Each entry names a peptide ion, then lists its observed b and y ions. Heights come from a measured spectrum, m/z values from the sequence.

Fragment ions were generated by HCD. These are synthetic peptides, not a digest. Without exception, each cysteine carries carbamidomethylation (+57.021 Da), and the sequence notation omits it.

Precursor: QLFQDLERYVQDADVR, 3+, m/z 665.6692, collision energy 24
175.119 | 4% <y_1>
242.150 | 25% <b_2>
274.187 | 72% <y_2>
352.172 | 7% <y_6(2+)>
389.214 | 13% <y_3>
401.706 | 3% <y_7(2+)>
460.251 | 11% <y_4>
517.277 | 3% <b_4>
561.289 | 13% <y_9(2+)>
575.278 | 24% <y_5>
597.301 | 8% <b_9(2+)>
625.810 | 23% <y_10(2+)>
646.835 | 5% <b_10(2+)>
682.352 | 29% <y_11(2+)>
703.337 | 59% <y_6>
710.865 | 3% <b_11(2+)>
739.865 | 65% <y_12(2+)>
768.378 | 3% <b_12(2+)>
802.405 | 7% <y_7>
803.895 | 45% <y_13(2+)>
861.410 | 5% <b_14(2+)>
877.429 | 100% <y_14(2+)>
965.469 | 3% <y_8>

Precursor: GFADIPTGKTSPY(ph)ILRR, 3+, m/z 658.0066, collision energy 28
175.119 | 2% <y_1>
205.097 | 13% <b_2>
276.134 | 4% <b_3>
391.161 | 18% <b_4>
449.239 | 2% <y_6(2+)>
504.245 | 5% <b_5>
635.837 | 4% <y_10(2+)>
686.361 | 7% <y_11(2+)>
734.887 | 100% <y_12(2+)>
791.429 | 14% <y_13(2+)>
848.943 | 12% <y_14(2+)>
884.461 | 21% <y_15(2+)>
897.471 | 3% <y_6>
984.503 | 2% <y_7>
1085.550 | 3% <y_8>

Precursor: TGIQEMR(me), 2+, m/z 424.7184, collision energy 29
159.076 | 14% <b_2>
189.135 | 19% <y_1>
272.160 | 4% <b_3>
289.142 | 4% <y_4(2+)>
320.175 | 21% <y_2>
345.684 | 4% <y_5(2+)>
449.218 | 33% <y_3>
577.276 | 100% <y_4>
690.360 | 18% <y_5>
747.382 | 27% <y_6>

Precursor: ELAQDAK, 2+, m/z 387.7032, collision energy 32
147.113 | 41% <y_1>
218.150 | 65% <y_2>
333.177 | 49% <y_3>
461.235 | 23% <y_4>
532.273 | 100% <y_5>

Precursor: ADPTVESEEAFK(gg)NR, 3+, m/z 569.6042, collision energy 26
175.119 | 5% <y_1>
187.071 | 28% <b_2>
266.154 | 3% <y_3(2+)>
289.162 | 17% <y_2>
339.688 | 19% <y_4(2+)>
375.206 | 9% <y_5(2+)>
385.172 | 2% <b_4>
439.728 | 5% <y_6(2+)>
531.300 | 42% <y_3>
547.765 | 3% <y_8(2+)>
612.286 | 9% <y_9(2+)>
661.820 | 16% <y_10(2+)>
678.368 | 45% <y_4>
712.344 | 14% <y_11(2+)>
749.405 | 25% <y_5>
760.871 | 100% <y_12(2+)>
818.384 | 3% <y_13(2+)>
878.448 | 11% <y_6>
1007.490 | 8% <y_7>
1094.522 | 9% <y_8>
1223.565 | 9% <y_9>